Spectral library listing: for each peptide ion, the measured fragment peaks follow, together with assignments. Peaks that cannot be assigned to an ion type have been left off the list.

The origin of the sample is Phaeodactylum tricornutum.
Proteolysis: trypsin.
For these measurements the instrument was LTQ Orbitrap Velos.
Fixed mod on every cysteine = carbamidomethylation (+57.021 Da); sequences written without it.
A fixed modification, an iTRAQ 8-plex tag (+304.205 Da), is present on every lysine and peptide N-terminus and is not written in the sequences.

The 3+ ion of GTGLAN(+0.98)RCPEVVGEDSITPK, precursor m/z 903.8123
362.230, 0.16 b1+
451.315, 0.23 y1+
548.367, 1.00 y2+
649.415, 0.35 y3+
681.342, 0.26 b10++
730.875, 0.32 b11++
780.408, 0.33 b12++
849.533, 0.24 y5+
873.439, 0.23 b14++
897.811, 0.23 prec-H2O+++
930.955, 0.40 b15++
964.561, 0.09 y6+
974.470, 0.39 b16++
1022.005, 0.12 b17-H2O++
1031.015, 0.23 b17++
1072.532, 0.25 b18-H2O++
1081.538, 0.32 b18++
1150.626, 0.19 y8+
1249.689, 0.09 y9+
Conf.: 0.85

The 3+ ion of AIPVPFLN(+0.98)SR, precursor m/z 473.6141
158.091, 0.04 y1-NH3+
169.133, 0.15 internal PV-CO
175.119, 0.27 y1+
197.129, 0.05 internal PV
217.133, 0.16 internal PF-CO
245.128, 0.13 internal PF
262.151, 0.65 y2+
367.695, 0.19 y6++
376.245, 0.56 b1+
377.178, 0.13 y3+
461.339, 0.08 a2+
489.329, 1.00 b2+
490.262, 0.15 y4+
637.329, 0.18 y5+
685.450, 0.34 b4+
734.382, 0.83 y6+
930.503, 0.07 y8+
Conf.: 0.99

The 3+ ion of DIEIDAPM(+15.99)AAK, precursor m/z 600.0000
102.055, 0.24 E immonium
245.095, 0.41 internal PM(+15.99)
305.209, 0.30 whole tag
387.244, 0.30 y5-CH4SO++
419.242, 0.99 y5++
420.235, 0.38 b1+
451.315, 0.89 y1+
522.352, 0.51 y2+
533.322, 0.60 b2+
560.300, 0.54 y8-NH3++
593.392, 0.57 y3+
662.364, 0.76 b3+
775.447, 0.44 b4+
890.474, 1.00 b5+
961.511, 0.70 b6+
Conf.: 0.95